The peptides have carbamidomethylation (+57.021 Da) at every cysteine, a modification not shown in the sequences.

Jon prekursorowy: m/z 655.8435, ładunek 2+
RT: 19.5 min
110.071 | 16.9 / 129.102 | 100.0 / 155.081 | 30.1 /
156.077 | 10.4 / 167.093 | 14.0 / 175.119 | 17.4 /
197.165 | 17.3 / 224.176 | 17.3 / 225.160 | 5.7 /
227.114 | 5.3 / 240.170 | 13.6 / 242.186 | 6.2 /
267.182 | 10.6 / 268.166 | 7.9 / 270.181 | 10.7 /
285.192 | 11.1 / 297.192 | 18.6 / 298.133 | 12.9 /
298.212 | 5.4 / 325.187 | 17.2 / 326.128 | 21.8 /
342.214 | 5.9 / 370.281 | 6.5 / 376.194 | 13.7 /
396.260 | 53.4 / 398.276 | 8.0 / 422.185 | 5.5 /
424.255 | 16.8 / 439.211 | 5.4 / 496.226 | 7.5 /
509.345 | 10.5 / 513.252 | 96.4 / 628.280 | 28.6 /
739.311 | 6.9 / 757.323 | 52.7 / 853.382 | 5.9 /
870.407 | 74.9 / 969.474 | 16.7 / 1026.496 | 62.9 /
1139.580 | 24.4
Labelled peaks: 175.119 y1, 376.194 y3, 513.252 y4, 628.280 y5, 757.323 y6, 870.407 y7, 969.474 y8, 1026.496 y9, 1139.580 y10, 285.192 b2, 342.214 b3, 496.226 y4-NH3, 739.311 y6-H2O, 853.382 y7-NH3, 267.182 b2-H2O, 268.166 b2-NH3, 325.187 b3-NH3, 424.255 b4-NH3, 270.181 internal LGV, 110.071 imm H
Proposed peptide: [+43.0058]-KLGVIEDHSNR
Reliability: 99%
Calculated monoisotopic mass: 1309.6739 Da
Error: -1.1 ppm
Cleavages seen: 9 of 10
Observed mass: 1309.672 Da
Residues whose order the peaks leave open: S9-N10

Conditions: Sample from Homo sapiens. Experimental condition: clinical group: histologically normal; time: adult; material: monocytes; extract: basic reversed-phase peptide fractionation; method: basic reversed-phase fractionation, LTQ Orbitrap Velos; fraction: 18. For these spectra the fragmentation method was HCD.